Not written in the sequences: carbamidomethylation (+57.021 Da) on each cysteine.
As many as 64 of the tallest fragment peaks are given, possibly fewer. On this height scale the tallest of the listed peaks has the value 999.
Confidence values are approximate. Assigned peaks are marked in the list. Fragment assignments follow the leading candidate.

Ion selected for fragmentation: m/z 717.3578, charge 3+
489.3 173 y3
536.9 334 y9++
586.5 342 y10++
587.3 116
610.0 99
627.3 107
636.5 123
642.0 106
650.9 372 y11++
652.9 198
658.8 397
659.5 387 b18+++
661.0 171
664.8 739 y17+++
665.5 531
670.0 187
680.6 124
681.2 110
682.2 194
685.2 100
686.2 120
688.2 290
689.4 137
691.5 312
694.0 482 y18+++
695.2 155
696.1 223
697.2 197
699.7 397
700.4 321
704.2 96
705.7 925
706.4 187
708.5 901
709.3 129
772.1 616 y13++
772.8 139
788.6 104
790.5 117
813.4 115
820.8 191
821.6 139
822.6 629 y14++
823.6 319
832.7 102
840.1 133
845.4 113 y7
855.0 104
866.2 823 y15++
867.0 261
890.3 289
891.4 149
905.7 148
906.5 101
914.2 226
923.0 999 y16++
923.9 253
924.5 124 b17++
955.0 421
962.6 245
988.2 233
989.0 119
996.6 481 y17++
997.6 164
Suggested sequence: ASFNSTLEEVRAPSGDWKR - 99%
Calculated monoisotopic mass: 2149.0552 Da
Precursor error: -1.7 ppm
Order not fixed by the main ion series: L7-E8, R11-A12, P13-D16

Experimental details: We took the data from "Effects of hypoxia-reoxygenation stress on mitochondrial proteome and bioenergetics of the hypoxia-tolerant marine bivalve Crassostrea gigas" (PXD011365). The biological source of the sample is Magallana gigas. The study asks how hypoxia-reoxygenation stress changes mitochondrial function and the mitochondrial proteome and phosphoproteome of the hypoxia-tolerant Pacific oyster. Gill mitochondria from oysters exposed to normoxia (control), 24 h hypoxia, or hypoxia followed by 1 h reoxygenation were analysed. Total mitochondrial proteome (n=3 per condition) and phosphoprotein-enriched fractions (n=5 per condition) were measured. Digestion of the proteins employed trypsin. MS2 fragmentation method: CID. Low-resolution MS/MS; allow 0.5 m/z on fragment masses.